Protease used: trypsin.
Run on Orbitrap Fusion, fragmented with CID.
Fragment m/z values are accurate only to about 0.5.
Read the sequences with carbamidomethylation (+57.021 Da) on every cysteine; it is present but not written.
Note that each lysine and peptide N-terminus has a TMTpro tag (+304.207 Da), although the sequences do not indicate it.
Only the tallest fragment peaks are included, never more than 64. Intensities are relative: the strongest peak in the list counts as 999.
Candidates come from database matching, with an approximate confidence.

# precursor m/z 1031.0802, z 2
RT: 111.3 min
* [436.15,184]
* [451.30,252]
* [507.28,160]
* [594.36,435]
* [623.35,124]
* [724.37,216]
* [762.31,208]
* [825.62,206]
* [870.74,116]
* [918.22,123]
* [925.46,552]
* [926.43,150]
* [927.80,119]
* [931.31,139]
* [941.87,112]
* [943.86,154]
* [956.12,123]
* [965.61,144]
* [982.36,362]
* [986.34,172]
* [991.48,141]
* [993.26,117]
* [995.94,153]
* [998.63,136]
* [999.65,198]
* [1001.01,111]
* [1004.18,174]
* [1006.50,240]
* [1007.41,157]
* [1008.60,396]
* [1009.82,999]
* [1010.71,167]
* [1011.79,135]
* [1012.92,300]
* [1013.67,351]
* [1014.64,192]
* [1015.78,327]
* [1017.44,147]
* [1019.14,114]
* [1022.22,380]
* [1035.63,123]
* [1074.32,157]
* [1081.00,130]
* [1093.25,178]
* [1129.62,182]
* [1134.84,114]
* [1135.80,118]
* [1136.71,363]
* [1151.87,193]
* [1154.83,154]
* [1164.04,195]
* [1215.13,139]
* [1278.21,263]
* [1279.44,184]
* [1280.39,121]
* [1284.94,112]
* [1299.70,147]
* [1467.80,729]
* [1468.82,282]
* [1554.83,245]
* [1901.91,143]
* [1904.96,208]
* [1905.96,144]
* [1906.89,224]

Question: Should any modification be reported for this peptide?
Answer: Modifications to report: none.

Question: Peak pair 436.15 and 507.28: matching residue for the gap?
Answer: A residue mass of 71.04, that of alanine (A), matches the observed gap of 71.13.

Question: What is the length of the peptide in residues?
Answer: It has 14 residues.

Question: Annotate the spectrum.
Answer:
mz,ion
451.30,y1+
623.35,y3+
724.37,y4+
825.62,y5+
1035.63,y7+
1136.71,y8+
1299.70,y9+
1467.80,y11+
1554.83,y12+
436.15,b1+
507.28,b2+
594.36,b3+
762.31,b5+
925.46,b6+
1008.60,b7-H2O+
1022.22,precursor-H2O++
926.43,b6+ iso1
1468.82,y11+ iso1

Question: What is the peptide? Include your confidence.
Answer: MASPAYTPLTTTAK (0.99)

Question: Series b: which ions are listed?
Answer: b1, b2, b3, b5 and b6.

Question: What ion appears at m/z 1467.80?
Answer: m/z 1467.80 is due to y11+, that is, the last 11 residues (PAYTPLTTTAK), charge 1+.